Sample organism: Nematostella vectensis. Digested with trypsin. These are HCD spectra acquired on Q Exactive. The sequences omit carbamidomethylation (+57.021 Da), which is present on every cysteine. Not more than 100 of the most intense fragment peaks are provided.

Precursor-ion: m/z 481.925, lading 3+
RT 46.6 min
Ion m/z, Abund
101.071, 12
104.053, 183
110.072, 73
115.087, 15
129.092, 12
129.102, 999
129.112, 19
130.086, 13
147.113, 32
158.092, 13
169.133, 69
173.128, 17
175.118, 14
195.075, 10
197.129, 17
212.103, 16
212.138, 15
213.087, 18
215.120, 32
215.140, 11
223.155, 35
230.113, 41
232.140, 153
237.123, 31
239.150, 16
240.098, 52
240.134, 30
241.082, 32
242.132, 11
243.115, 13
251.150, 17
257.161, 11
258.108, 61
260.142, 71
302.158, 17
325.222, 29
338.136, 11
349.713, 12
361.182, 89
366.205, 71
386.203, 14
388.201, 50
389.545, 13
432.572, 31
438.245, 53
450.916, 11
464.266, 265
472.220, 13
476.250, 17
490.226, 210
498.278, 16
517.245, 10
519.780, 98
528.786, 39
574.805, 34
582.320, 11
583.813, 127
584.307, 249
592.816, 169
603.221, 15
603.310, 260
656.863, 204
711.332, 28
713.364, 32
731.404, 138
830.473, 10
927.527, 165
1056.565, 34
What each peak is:
464.27	y8++
603.31	y5
584.31	y10-NH3++
490.23	y4
656.86	y11++
104.05	M immonium
592.82	y10++
927.53	y8
232.14	y2
731.40	y6
583.81	y10-H2O++
519.78	y9-H2O++
361.18	y3
260.14	b2
366.21	y6++
169.13	PV-CO internal
258.11	QE internal
438.25	y11+++
240.10	QE-H2O internal
388.20	b3
230.11	QE-CO internal
528.79	y9++
1056.57	y9
713.36	b6
325.22	PVK internal
129.11	R immonium
197.13	PV internal
302.16	y5++
476.25	parent-NH3+++
175.12	y1
386.20	KQE internal
243.12	b2-NH3
158.09	y1-NH3
101.07	Q immonium
257.16	KQ internal
242.13	b2-H2O
517.25	b4
830.47	y7
Proposed peptide: MKQEPVKIEEGR [very strong]
Modifications: none
Molecular formula: C61H106N18O20S
Bonds covered: 11 of 11
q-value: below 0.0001
Organism: Nematostella vectensis
Observed mass: 1442.753 Da
Residues the ladder does not order: none